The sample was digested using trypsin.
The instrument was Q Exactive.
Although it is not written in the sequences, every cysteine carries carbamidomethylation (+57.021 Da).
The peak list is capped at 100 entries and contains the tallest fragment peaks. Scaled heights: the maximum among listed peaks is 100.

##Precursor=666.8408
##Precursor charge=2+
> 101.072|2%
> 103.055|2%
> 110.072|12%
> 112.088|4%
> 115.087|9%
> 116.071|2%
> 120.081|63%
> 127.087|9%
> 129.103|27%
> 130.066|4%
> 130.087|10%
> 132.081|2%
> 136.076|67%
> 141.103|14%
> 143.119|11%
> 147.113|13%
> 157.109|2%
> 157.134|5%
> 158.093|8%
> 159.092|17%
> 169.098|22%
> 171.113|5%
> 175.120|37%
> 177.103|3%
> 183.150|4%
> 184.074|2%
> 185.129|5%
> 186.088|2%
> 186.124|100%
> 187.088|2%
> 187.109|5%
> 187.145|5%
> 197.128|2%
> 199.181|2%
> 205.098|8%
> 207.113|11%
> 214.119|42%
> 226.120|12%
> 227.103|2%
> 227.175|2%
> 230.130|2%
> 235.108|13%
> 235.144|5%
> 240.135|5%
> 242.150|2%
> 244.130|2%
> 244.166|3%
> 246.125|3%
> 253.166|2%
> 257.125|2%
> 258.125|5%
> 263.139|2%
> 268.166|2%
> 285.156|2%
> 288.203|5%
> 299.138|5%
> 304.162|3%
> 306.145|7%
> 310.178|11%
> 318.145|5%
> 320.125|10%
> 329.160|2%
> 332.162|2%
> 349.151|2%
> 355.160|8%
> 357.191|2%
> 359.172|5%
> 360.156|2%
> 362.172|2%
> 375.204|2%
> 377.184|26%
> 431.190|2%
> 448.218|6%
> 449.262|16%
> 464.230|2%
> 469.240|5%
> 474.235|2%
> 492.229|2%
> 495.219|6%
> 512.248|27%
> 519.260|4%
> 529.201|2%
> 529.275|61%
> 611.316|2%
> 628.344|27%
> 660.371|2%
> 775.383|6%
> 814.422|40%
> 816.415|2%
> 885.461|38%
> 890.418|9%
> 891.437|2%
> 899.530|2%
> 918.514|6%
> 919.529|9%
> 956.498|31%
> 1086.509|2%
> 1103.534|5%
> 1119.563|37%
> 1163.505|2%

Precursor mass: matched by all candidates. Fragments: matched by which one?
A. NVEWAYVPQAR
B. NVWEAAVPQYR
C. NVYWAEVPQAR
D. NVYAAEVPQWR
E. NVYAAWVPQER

E, NVYAAWVPQER. Matched ions (b and y): 3 for A, 3 for B, 5 for C, 9 for D and 12 for E.

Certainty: 99%
Fragment matches: 101.072 = imm. Q; 112.088 = imm. R-NH3; 136.076 = imm. Y; 157.109 = y1-H2O; 158.093 = y1-NH3; 159.092 = imm. W; 175.120 = y1; 186.124 = a2; 197.128 = VP internal; 207.113 = YA-CO internal; 214.119 = b2; 226.120 = PQ internal; 230.130 = AW-CO internal; 235.108 = YA internal; 235.144 = VY-CO internal; 258.125 = AW internal; 263.139 = VY internal; 304.162 = y2; 306.145 = YAA internal; 329.160 = AAW internal; 355.160 = PQE internal; 357.191 = AWV internal; 359.172 = b3-H2O; 360.156 = b3-NH3; 377.184 = b3; 431.190 = b4-NH3; 448.218 = b4; 492.229 = YAAW internal; 512.248 = y4-NH3; 519.260 = b5; 529.275 = y4; 611.316 = y5-NH3; 628.344 = y5; 814.422 = y6; 885.461 = y7; 956.498 = y8; 1119.563 = y9